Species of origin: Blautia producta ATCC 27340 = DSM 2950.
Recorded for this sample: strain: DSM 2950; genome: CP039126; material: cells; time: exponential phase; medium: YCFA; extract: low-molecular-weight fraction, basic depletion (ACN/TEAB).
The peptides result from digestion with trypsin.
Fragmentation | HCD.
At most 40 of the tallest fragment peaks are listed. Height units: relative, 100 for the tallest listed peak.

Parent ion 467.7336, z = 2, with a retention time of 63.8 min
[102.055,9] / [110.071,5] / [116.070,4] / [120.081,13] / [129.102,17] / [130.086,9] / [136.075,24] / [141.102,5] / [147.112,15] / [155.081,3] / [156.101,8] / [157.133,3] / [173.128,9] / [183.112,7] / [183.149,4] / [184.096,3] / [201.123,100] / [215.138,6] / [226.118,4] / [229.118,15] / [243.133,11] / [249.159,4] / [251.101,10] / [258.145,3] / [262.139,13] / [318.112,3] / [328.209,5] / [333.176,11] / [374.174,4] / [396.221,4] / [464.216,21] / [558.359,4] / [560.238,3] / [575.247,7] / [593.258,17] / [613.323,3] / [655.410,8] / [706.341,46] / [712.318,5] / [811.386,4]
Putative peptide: DIIEMADK
Estimated probability: 0.90
Chemical formula: C39H67N9O15S
Monoisotopic mass: 933.4477 Da
Precursor error: +5.3 ppm
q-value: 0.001
Protein: Uncharacterized protein (GXM18_12415, A0ABX6JAC6)
Location: 47-54
Protein's organism: Blautia producta
Identified fragments: 102.055 -> immonium E, 129.102 -> y1-H2O, 130.086 -> y1-NH3, 147.112 -> y1, 201.123 -> a2, 215.138 -> int(IE-CO), 229.118 -> b2, 243.133 -> int(IE), 262.139 -> y2, 318.112 -> int(MAD), 333.176 -> y3, 374.174 -> int(IEM), 464.216 -> y4, 575.247 -> y5-H2O, 593.258 -> y5, 706.341 -> y6